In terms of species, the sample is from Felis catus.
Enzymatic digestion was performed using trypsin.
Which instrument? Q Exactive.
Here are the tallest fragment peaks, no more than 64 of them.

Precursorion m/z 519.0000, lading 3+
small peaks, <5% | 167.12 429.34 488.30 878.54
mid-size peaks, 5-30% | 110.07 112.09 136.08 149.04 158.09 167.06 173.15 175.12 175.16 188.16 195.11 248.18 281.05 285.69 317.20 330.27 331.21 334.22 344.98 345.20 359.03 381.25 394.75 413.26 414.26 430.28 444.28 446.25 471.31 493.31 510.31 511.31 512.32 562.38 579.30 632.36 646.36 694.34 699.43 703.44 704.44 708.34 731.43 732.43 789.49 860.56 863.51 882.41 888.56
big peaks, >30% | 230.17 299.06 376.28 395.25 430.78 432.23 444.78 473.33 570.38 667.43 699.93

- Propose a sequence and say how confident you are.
  (tmt)-SDK(tmt)VPPPK(tmt)
Certainty: secure, 99%

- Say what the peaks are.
  230.17 (cleaved tag), 667.43 (y4), 444.78 (b4²⁺), 473.33 (y2), 570.38 (y3), 395.25 (b3²⁺), 432.23 (b2), 376.28 (y1), 285.69 (y3²⁺), 493.31 (b5²⁺), 334.22 (y4²⁺), 789.49 (b3), 888.56 (b4), 562.38 (y6²⁺), 317.20 (b1), 860.56 (a4), 195.11 (PP internal), 167.12 (PP-CO internal)

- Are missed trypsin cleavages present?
  Cleavage was missed after K3, for a total of 1.

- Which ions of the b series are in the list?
  b1, b2, b3, b4 and b5.

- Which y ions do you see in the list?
  y1, y2, y3, y4 and y6.

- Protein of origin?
  Fibronectin (FN1, A0ABI7ZUC0), residues 904 to 911.